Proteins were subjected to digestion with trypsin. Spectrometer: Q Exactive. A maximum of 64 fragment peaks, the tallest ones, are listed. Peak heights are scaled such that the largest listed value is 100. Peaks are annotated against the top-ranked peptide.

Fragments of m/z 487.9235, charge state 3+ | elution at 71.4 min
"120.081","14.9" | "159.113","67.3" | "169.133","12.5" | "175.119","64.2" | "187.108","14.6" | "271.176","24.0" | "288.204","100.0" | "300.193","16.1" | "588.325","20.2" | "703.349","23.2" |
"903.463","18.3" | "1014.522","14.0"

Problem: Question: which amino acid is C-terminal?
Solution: R, that is, arginine.

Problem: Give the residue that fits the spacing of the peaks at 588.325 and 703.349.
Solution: The match is aspartate (D): gap 115.024, residue mass 115.027.

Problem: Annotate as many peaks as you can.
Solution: y1 at 175.119 | y4 at 588.325 | y5 at 703.349 | y7 at 903.463 | b2 at 187.108 | b3 at 300.193 | a2 at 159.113

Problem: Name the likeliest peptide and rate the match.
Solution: SVIMQSLDNLWR (prob. 99%)

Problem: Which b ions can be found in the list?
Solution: b2 and b3.

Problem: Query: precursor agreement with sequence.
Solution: Theoretical m/z = 487.9221, thus error = +2.8 ppm.

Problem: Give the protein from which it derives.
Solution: Protein translocase subunit SecA (secA, Q57AV4), residues 760 to 771.